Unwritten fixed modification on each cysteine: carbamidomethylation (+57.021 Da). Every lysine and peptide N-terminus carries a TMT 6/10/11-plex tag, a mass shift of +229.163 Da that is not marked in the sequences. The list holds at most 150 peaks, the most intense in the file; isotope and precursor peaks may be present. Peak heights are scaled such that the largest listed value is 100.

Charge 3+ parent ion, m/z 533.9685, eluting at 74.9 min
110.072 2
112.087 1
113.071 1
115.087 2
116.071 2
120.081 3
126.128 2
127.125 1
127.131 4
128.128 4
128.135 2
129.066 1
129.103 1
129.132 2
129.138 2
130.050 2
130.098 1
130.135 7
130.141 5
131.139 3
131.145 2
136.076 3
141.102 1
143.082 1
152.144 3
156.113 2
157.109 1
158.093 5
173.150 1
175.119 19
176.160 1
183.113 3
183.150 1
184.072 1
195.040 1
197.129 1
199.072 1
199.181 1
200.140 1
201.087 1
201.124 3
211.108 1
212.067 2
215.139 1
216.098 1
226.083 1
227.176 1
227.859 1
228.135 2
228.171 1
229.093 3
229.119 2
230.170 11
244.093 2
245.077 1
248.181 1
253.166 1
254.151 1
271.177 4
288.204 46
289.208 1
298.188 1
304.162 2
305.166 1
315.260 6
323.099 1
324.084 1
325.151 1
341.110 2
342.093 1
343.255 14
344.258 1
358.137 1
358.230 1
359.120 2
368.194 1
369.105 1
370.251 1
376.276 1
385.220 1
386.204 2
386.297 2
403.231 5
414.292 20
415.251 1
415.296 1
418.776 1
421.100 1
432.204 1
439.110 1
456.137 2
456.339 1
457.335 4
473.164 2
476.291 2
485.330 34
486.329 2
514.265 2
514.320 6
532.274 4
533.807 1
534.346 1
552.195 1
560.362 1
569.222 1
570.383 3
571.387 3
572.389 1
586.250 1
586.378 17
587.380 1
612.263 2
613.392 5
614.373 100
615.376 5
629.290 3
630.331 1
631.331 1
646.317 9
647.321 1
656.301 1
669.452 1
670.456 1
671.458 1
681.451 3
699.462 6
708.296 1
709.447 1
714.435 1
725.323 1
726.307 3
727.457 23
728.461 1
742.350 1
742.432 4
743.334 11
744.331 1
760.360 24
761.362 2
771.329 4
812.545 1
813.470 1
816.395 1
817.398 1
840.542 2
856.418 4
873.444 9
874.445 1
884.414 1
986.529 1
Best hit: IAAEILNNEDLR [secure]
Formula: C66[13C]4H119N18[15N]O23
Calculated monoisotopic mass: 1598.8831 Da
Precursor error: +0.4 ppm
Bonds covered: 11 of 11
Precursor neutral mass: 1598.884 Da
Residues whose order the peaks leave open: none
Fragment annotation: 175.12 -> y1; 288.20 -> y2; 403.23 -> y3; 532.27 -> y4; 646.32 -> y5; 760.36 -> y6; 873.44 -> y7; 986.53 -> y8; 343.26 -> b1; 414.29 -> b2; 485.33 -> b3; 614.37 -> b4; 727.46 -> b5; 840.54 -> b6; 157.11 -> y1-H2O; 158.09 -> y1-NH3; 271.18 -> y2-NH3; 385.22 -> y3-H2O; 386.20 -> y3-NH3; 514.27 -> y4-H2O; 629.29 -> y5-NH3; 742.35 -> y6-H2O; 743.33 -> y6-NH3; 856.42 -> y7-NH3; 709.45 -> b5-H2O; 315.26 -> a1; 386.30 -> a2; 457.34 -> a3; 586.38 -> a4; 699.46 -> a5; 812.55 -> a6; 115.09 -> internal AA-CO; 143.08 -> internal AA; 199.18 -> internal IL-CO; 200.14 -> internal LN-CO; 201.09 -> internal AE; 201.12 -> internal DL-CO; 216.10 -> internal NE-CO; 226.08 -> internal NE-H2O; 227.18 -> internal IL; 228.14 -> internal LN; 229.09 -> internal NN; 229.12 -> internal DL; 244.09 -> internal NE; 245.08 -> internal ED; 341.11 -> internal NED-H2O; 358.14 -> internal NNE; 359.12 -> internal NED; 473.16 -> internal NNED; 112.09 -> imm. R-NH3; 230.17 -> tag ion; 126.13 -> reporter ion; 127.13 -> reporter ion; 127.13 -> reporter ion; 128.13 -> reporter ion; 128.14 -> reporter ion; 129.13 -> reporter ion; 129.14 -> reporter ion; 130.14 -> reporter ion; 130.14 -> reporter ion; 131.14 -> reporter ion; 131.15 -> reporter ion; 289.21 -> y2 isotope; 344.26 -> b1 isotope; 415.30 -> b2 isotope; 486.33 -> b3 isotope; 587.38 -> a4 isotope; 615.38 -> b4 isotope; 647.32 -> y5 isotope; 728.46 -> b5 isotope; 744.33 -> y6-NH3 isotope; 761.36 -> y6 isotope; 874.45 -> y7 isotope

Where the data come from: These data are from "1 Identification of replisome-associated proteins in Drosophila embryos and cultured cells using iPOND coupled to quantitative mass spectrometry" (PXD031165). Source organism: Drosophila melanogaster. iPOND (isolation of proteins on nascent DNA) coupled to TMT quantitative proteomics was used to identify replication fork-associated proteins in post-MZT Drosophila embryos and cultured S2 cells. EdU pulse-labelled samples were compared with thymidine chase controls across biological replicates multiplexed in one TMT experiment per system. Conditions of this sample: extract: iPOND streptavidin pull-down of EdU-labelled nascent chromatin; multiplexed conditions: EdU pulse and thymidine chase replicates. Enzyme: trypsin. Ions fragmented via HCD.